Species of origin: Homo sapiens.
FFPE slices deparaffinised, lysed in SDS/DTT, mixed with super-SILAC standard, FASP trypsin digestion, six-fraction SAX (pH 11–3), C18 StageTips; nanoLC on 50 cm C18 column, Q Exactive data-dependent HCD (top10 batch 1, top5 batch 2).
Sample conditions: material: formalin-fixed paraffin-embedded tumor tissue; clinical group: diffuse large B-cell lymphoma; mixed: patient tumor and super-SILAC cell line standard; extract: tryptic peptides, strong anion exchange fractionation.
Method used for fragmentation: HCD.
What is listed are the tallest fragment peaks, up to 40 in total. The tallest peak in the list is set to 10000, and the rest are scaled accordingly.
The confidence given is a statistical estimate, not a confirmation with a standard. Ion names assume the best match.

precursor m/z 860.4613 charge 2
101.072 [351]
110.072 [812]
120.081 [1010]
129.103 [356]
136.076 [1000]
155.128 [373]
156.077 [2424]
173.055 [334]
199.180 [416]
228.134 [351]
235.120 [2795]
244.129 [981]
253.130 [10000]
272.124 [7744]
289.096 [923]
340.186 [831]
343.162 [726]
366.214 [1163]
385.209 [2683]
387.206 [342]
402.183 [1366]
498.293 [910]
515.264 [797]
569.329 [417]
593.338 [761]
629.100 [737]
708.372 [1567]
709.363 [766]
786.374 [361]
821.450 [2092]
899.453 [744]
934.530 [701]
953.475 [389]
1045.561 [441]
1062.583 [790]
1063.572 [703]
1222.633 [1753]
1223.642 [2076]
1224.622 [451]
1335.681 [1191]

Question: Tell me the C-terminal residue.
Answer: H = histidine.

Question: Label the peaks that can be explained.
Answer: y2 at 253.13; b3 at 272.12; y2-H2O at 235.12; b4 at 385.21; y1 at 156.08; y7 at 821.45; y10 isotope at 1223.64; y10 at 1222.63; y6 at 708.37; int LC(cam)Q at 402.18; y3 at 366.21; a3 at 244.13; int C(cam)Q at 289.10; b5 at 498.29; immonium H at 110.07; int LLC(cam)Q at 515.26; y9 at 1062.58; y5 at 593.34; b8 at 899.45; int LN(deam)N at 343.16; y8 at 934.53; y9-NH3 at 1045.56; b7 at 786.37; immonium Q at 101.07; int NL at 228.13; int LLC(cam) at 387.21; b2 at 173.06

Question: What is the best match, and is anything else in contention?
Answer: DGVLLC(cam)QLLN(deam)NLLPH (95%)

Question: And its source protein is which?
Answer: Proto-oncogene vav (VAV1, P15498), residues 39 to 53.